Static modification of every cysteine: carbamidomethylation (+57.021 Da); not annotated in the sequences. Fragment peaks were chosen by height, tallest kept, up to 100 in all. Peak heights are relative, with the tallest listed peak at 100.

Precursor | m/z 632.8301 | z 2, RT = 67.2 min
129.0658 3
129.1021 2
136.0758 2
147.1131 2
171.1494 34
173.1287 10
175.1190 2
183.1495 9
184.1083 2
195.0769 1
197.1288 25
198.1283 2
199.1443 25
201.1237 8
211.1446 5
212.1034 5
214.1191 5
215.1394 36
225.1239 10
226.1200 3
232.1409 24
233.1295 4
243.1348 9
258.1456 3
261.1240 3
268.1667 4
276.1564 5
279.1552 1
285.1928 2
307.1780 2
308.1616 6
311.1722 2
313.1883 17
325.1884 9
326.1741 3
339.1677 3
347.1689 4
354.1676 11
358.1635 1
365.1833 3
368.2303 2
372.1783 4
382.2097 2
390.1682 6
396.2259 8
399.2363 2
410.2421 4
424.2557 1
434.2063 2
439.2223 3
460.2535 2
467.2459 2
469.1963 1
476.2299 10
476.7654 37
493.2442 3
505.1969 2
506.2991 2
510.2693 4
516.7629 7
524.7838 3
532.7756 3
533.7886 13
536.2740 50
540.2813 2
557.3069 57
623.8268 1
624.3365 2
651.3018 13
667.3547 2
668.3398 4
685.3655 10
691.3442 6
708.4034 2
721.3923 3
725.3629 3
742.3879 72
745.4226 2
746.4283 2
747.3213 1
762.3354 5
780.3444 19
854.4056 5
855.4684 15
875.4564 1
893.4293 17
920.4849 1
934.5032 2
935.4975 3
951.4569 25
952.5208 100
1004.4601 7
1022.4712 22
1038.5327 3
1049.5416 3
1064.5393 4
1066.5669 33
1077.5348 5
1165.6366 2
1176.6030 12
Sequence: TVLPYSNDLSR (probable, 90%)
PTMs: none; Calculated monoisotopic mass: 1263.6459 Da; Precursor mass error: -0.2 ppm; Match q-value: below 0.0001; Protein match: Glucose-6-phosphate isomerase (pgi, P9WN69); Residues: 336-346; Measured neutral mass: 1263.646 Da
Interpreted peaks:
y8: 951.4569
y8++: 476.2299
a2: 173.1287
b2: 201.1237
y6: 691.3442
y7: 854.4056
y9: 1064.5393
y9++: 532.7756
y1: 175.1190
Y immonium: 136.0758
precursor-H2O++: 623.8268
Likely co-fragmented peptide: VVNPLGQPIDGR/2 at m/z 632.85, with b2 199.1443, y2 232.1409, b3 313.1883, y3 347.1689, b4 410.2421, y4 460.2535, y5 557.3069, y6 685.3655, b7 708.4034, y7 742.3879, y8 855.4684, y9 952.5208, y10 1066.5669, y11 1165.6366

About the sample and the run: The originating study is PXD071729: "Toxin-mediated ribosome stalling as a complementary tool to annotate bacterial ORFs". Biological source: Mycobacterium tuberculosis H37Rv. Proteins were cut into peptides with trypsin. Measurements were performed with Orbitrap Eclipse as the instrument.